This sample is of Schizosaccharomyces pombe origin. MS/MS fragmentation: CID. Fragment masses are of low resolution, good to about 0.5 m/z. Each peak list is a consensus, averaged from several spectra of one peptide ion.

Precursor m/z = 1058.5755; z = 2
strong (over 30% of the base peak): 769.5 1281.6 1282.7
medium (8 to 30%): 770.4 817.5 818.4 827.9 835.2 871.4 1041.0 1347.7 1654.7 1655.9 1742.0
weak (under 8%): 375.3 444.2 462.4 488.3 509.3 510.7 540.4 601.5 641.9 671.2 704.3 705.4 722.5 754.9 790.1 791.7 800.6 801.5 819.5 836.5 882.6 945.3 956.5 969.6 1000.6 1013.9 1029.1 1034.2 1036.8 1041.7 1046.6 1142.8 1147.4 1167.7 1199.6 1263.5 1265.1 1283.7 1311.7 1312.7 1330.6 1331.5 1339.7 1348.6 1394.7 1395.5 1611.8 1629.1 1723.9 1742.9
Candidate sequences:
  NLFSPYLPQSSIPALLAER, probability 0.99
Modified residues: none; Elemental formula: C98H154N24O28; Intensity explained: 77%; From protein: Protein sts5 (sts5, O74454); Residues whose order the peaks leave open: N1-F3, P5-Y6, P8-S10, P13-A14, L16-R19
Identified fragments:
m/z 444.2: b4-H2O
m/z 462.4: b4
m/z 488.3: y4
m/z 601.5: y5
m/z 704.3: b6-H2O
m/z 705.4: b6-NH3
m/z 722.5: b6
m/z 769.5: y7
m/z 770.4: y7 iso1
m/z 817.5: b7-H2O
m/z 818.4: b7-NH3
m/z 819.5: b7-NH3 iso1
m/z 827.9: y15++
m/z 835.2: b7
m/z 871.4: y16++
m/z 882.6: y8
m/z 969.6: y9
m/z 1147.4: b10
m/z 1281.6: y12
m/z 1282.7: y12 iso1
m/z 1330.6: b12-NH3
m/z 1331.5: b12-NH3 iso1
m/z 1347.7: b12
m/z 1348.6: b12 iso1
m/z 1394.7: y13
m/z 1395.5: y13 iso1
m/z 1611.8: b15-NH3
m/z 1654.7: y15
m/z 1742.0: y16 or b16